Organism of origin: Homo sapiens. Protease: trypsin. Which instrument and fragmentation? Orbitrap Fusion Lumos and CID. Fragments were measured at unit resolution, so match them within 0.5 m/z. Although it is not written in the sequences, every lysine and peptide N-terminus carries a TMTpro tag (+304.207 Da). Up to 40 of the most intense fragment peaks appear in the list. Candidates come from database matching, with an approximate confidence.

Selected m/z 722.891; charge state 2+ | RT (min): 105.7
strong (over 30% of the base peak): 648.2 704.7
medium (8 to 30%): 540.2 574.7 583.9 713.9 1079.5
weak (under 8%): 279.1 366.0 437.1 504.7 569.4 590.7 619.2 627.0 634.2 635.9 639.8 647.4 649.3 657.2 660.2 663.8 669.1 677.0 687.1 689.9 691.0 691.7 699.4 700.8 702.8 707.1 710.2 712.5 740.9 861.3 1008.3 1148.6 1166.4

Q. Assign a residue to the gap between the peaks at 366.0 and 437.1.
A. Subtraction gives 71.1, which matches the residue mass of alanine (A) (71.0).

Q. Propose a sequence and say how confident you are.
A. SLNNQFASFI [99%]

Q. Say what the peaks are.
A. 279.1 y2 +FI; 366.0 y3 +S; 437.1 y4 +A; 619.2 b3 +SLN; 861.3 b5 +NQ; 1008.3 b6 +F; 1079.5 b7 +A; 1166.4 b8 +S; 1148.6 b8-H2O; 583.9 y5 or b8 2+; 713.9 parent-H2O 2+

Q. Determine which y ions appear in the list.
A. y2, y3 and y4.